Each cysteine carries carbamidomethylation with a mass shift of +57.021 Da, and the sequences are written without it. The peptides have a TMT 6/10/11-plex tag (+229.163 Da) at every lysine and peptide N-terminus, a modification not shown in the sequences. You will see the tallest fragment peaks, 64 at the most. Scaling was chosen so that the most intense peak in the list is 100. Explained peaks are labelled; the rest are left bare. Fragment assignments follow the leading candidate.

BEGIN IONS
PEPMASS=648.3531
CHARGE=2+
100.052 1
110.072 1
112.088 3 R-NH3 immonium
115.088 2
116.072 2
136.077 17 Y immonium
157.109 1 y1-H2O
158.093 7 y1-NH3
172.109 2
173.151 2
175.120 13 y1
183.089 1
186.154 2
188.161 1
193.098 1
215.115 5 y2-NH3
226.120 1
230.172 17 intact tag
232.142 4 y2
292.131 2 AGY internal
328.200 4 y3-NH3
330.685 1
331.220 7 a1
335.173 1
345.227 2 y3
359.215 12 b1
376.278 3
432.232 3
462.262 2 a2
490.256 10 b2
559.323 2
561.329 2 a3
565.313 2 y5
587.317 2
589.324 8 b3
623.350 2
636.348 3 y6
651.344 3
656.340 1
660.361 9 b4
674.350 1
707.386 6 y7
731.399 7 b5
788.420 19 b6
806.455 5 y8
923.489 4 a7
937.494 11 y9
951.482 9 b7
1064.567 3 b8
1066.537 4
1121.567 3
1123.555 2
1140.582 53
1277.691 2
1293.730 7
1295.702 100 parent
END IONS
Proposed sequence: EMVAAGYLGR - 99%
Modifications: only the fixed ones
Molecular formula: C54[13C]4H95N14[15N]O16S
Theoretical neutral mass: 1294.6906 Da
Matched intensity: 73%
Bond coverage: 9 of 9
Protein: 3-Hydroxyacyl-CoA dehydrogenase (paaH1, Q0KEY8)
Taxon: Cupriavidus necator
Observed mass: 1294.692 Da
Order not fixed by the main ion series: none

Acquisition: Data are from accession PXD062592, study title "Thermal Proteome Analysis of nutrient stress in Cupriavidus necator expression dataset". The sample comes from Cupriavidus necator H16. Digestion of the proteins employed trypsin. Instrument for these spectra: Q Exactive. Where isotope peaks gave a fragment's charge, it was converted to its singly charged m/z.